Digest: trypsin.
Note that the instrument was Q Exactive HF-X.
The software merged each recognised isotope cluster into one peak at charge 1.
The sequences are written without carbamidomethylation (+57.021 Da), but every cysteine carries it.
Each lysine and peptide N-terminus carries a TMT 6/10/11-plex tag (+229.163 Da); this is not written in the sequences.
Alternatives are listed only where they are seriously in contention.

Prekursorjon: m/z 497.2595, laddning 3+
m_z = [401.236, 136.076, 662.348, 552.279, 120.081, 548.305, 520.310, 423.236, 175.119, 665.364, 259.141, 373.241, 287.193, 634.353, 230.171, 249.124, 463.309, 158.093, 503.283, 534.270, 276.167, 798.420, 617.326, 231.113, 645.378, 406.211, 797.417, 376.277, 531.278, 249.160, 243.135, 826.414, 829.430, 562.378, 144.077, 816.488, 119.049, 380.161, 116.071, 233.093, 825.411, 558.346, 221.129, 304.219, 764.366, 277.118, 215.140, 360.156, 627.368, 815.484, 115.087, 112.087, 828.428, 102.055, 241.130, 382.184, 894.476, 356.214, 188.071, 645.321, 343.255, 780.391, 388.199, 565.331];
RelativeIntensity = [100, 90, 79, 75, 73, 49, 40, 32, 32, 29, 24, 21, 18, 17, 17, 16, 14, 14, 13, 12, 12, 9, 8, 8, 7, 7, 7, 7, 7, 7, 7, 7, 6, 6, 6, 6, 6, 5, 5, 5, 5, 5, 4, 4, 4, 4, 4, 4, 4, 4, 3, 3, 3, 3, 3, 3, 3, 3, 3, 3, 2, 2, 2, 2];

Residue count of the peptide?
Length: 10 residues.

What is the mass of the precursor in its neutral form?
1488.757 Da; that is (m/z − 1.00728) times 3.

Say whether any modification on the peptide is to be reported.
No reportable modification.

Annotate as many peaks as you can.
y1 +R (175.119), y2 +T (276.167), y3 +F (423.236), y4 +E (552.279), y5 +I (665.364), y6 +Y (828.428), b1 +G (287.193), b2 +N (401.236), b3 +F (548.305), b4 +N (662.348), b5 +Y (825.411), y1-17 (158.093), y2-17 (259.141), y3-17 (406.211), y4-18 (534.270), b3-17 (531.278), b4-17 (645.321), a2 (373.241), a3 (520.310), a4 (634.353), a5 (797.417), internal IE-28 (215.140), internal FT-28 (221.129), internal FT-18 (231.113), internal IE (243.135), internal FT (249.124), internal EF (277.118), imm E (102.055), imm R-17 (112.087), imm F (120.081), imm Y (136.076), whole tag (230.171)

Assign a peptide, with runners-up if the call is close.
GNFNYIEFTR
Confidence: 0.99

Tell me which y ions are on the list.
y1, y2, y3, y4, y5 and y6.

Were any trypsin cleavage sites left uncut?
None present.

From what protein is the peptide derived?
Myosin regulatory light chain 12A (MYL12A, P19105), residues 151 to 160 (not unique: other genes encoding it, 1).

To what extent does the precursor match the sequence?
The deviation from the calculated m/z of 497.2594 is +0.2 ppm.